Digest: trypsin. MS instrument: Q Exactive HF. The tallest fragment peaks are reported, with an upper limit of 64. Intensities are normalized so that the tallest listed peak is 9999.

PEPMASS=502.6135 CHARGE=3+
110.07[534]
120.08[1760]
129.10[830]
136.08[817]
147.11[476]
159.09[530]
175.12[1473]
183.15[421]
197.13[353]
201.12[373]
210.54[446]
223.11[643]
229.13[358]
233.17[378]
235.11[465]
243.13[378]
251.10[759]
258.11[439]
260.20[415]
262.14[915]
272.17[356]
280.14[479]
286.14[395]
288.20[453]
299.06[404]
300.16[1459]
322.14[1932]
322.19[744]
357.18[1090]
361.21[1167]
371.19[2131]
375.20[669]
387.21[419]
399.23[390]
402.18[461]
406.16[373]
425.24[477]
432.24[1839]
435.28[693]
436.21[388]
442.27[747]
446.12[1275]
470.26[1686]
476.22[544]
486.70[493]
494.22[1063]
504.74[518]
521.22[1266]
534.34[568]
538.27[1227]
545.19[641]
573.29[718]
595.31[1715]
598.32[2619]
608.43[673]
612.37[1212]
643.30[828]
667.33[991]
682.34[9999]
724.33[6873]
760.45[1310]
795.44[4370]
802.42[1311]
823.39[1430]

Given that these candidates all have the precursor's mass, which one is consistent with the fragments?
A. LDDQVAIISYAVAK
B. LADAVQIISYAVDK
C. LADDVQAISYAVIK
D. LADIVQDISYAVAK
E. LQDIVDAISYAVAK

B, LADAVQIISYAVDK. Matching the b and y ions to the spectrum gives 1 for A, 11 for B, 3 for C, 2 for D and 3 for E.

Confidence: 99%
Explained peaks: y1-H2O+ = 129.10, Y immonium = 136.08, y1+ = 147.11, internal-ADA = 258.11, y2+ = 262.14, internal-DAV = 286.14, b3+ = 300.16, internal-SYA = 322.14, internal-ADAV = 357.18, y3+ = 361.21, b4+ = 371.19, y4+ = 432.24, a5+ = 442.27, b5+ = 470.26, y5+ = 595.31, b6+ = 598.32, y6+ = 682.34, y7+ = 795.44